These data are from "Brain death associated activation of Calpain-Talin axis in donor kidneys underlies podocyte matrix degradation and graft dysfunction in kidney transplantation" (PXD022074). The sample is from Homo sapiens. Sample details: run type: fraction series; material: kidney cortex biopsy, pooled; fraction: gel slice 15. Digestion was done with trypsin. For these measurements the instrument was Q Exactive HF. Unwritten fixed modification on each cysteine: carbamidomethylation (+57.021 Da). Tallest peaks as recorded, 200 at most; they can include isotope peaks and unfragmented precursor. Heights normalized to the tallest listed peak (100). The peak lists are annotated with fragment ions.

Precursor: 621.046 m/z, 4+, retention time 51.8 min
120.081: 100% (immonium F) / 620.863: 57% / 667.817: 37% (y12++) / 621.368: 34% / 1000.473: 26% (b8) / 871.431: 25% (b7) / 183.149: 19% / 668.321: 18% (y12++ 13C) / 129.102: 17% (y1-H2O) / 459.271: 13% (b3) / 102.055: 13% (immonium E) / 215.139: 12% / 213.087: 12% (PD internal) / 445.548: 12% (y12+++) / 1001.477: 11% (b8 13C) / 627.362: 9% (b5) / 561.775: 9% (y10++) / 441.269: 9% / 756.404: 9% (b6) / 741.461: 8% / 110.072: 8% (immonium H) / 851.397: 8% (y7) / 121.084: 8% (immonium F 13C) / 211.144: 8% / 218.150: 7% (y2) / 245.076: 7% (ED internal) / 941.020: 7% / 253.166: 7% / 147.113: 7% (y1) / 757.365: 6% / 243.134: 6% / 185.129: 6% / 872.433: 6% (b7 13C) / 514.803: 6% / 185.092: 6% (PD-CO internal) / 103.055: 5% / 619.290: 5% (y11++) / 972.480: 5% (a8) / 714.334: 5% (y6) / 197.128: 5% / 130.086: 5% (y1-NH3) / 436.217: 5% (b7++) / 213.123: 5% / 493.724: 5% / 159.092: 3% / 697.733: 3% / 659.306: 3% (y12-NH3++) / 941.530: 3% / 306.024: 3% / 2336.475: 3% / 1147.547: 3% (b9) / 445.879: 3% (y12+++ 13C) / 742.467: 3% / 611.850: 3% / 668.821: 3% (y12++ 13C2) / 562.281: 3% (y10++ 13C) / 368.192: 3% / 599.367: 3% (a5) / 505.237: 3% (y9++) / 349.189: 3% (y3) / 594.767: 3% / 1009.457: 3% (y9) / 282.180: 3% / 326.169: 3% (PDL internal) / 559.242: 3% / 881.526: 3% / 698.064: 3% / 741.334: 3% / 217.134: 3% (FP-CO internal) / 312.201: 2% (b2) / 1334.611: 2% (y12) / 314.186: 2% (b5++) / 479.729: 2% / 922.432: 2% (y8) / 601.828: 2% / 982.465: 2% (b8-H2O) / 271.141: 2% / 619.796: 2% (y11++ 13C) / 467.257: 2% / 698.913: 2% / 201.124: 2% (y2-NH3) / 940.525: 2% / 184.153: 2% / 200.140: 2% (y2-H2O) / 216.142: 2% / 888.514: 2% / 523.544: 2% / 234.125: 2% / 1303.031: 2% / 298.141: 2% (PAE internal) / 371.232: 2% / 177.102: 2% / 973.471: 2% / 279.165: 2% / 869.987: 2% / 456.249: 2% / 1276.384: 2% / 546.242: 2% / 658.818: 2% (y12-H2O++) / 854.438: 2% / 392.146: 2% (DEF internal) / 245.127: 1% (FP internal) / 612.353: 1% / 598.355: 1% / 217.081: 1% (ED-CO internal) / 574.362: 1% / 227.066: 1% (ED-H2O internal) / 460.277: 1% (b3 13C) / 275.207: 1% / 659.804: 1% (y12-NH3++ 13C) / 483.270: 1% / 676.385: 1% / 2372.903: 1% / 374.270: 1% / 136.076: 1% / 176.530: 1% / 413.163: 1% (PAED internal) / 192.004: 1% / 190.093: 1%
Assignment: [+42.0106]-LRFPAEDEFPDLSAHNNHMAK
Confidence: highly likely, 85%
Could also be: something else, less likely, 15%
Molecular formula: C109H161N31O34S | Intensity explained: 60% | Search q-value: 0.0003 | Organism: Homo sapiens